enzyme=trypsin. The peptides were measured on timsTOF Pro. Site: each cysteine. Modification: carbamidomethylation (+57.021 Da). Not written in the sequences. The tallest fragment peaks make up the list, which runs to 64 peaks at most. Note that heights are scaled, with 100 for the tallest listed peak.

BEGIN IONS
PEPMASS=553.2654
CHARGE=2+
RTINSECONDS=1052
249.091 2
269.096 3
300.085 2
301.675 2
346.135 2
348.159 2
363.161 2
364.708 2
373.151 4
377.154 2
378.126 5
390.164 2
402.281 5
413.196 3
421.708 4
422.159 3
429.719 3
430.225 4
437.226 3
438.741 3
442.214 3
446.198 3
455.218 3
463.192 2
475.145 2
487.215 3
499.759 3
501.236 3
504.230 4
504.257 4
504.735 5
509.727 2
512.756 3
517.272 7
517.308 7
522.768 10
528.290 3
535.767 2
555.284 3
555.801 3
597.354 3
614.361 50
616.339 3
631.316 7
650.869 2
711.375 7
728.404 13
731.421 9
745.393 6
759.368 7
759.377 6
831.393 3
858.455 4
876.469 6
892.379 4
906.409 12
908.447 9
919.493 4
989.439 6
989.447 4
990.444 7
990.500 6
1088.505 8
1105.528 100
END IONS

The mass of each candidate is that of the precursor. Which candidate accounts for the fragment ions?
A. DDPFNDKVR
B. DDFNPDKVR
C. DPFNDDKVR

B. Series b and y, matched ions: 3 for A, 7 for B and 3 for C.

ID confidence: secure
Annotated peaks: 364.708: y6++, 378.126: b3, 402.281: y3, 475.145: b4-NH3, 517.308: y4, 614.361: y5, 711.375: y6-NH3, 728.404: y6, 990.500: y8, 1105.528: p
Apparently also in the isolation window: VTM[Oxidation]QNLNDR, charge 2, m/z 553.77; its peaks: 348.159: b3, 517.272: y4, 631.316: y5, 759.377: y6, 906.409: y7